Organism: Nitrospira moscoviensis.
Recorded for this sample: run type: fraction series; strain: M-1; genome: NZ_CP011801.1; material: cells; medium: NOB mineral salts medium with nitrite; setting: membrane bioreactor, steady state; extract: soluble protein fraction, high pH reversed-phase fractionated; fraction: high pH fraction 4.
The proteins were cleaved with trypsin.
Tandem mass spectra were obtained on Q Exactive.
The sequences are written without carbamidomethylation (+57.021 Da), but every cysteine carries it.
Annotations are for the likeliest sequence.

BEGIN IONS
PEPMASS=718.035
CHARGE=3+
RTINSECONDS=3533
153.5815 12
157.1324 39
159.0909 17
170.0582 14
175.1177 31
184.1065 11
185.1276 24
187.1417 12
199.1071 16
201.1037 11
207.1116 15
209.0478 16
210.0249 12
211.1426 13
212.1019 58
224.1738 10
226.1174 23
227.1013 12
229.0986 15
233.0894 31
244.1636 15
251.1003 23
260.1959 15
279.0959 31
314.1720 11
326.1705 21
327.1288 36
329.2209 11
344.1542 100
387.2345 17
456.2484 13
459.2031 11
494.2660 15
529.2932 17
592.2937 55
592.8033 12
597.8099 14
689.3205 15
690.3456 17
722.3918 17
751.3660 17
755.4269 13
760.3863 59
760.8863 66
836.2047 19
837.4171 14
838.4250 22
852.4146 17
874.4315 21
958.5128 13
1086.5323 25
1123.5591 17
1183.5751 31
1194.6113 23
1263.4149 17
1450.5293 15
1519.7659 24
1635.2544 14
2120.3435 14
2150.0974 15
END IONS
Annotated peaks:
175.1177,y1 +R
494.2660,y4 +YVG
722.3918,y6 +EV
837.4171,y7 +D
1123.5591,y10 +TGK
1194.6113,y11 +A
597.8099,y11^2
1519.7659,y14 +PLD
760.3863,y14^2
874.4315,y16^2 +PM
958.5128,b8
224.1738,b2-18
387.2345,b3-18
326.1705,internal PLD
760.8863,y14^2 iso1
ID: KLYPMPLDATGKDEVYVGR, probability 0.90
Protein: Aspartate-semialdehyde dehydrogenase (asd, A0A0K2G9M1)
Residues: 284-302
Species: Nitrospira moscoviensis
Observed mass: 2151.083 Da
Looks chimeric with: AIIDKDVVIPPHTEIGYNR, charge 3, m/z 717.39; its peaks: b2 185.1276, y6 751.3660, b7 755.4269, y7 852.4146, y9 1086.5323, y10 1183.5751